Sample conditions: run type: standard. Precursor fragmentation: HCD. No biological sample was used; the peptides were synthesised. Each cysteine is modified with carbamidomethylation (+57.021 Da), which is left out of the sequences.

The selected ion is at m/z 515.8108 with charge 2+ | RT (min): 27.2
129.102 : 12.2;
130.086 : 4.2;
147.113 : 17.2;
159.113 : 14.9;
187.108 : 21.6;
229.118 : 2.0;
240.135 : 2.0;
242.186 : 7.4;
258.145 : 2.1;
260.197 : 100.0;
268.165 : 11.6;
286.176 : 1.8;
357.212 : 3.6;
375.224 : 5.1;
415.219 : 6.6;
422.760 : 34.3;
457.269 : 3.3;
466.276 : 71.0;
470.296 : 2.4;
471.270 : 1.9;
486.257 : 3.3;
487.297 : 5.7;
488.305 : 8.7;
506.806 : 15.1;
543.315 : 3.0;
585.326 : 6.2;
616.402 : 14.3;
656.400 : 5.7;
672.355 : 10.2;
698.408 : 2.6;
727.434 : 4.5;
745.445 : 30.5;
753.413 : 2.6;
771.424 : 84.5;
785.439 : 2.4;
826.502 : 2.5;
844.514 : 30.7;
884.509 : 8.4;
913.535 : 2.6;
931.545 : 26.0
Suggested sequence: VSVEKIDLK
Confidence in the match: confident
PTMs: none | Theoretical neutral mass: 1029.6070 Da | Matched intensity: 95% | Bonds covered: 8 of 8 | Observed mass: 1029.607 Da
Annotation:
129.102 : 12.2 "y1-H2O";
130.086 : 4.2 "y1-NH3";
147.113 : 17.2 "y1";
159.113 : 14.9 "a2";
187.108 : 21.6 "b2";
229.118 : 2.0 "int(VE)";
240.135 : 2.0 "int(EK-H2O)";
242.186 : 7.4 "y2-H2O";
258.145 : 2.1 "int(EK)";
260.197 : 100.0 "y2";
268.165 : 11.6 "b3-H2O";
286.176 : 1.8 "b3";
357.212 : 3.6 "y3-H2O";
375.224 : 5.1 "y3";
415.219 : 6.6 "b4";
422.760 : 34.3 "y7 2+";
457.269 : 3.3 "y8-H2O 2+";
466.276 : 71.0 "y8 2+";
470.296 : 2.4 "y4-H2O";
471.270 : 1.9 "?";
486.257 : 3.3 "int(EKID)";
487.297 : 5.7 "?";
488.305 : 8.7 "y4";
506.806 : 15.1 "p-H2O 2+";
543.315 : 3.0 "b5";
585.326 : 6.2 "?";
616.402 : 14.3 "y5";
656.400 : 5.7 "b6";
672.355 : 10.2 "?";
698.408 : 2.6 "?";
727.434 : 4.5 "y6-H2O";
745.445 : 30.5 "y6";
753.413 : 2.6 "b7-H2O";
771.424 : 84.5 "b7";
785.439 : 2.4 "?";
826.502 : 2.5 "y7-H2O";
844.514 : 30.7 "y7";
884.509 : 8.4 "b8";
913.535 : 2.6 "y8-H2O";
931.545 : 26.0 "y8"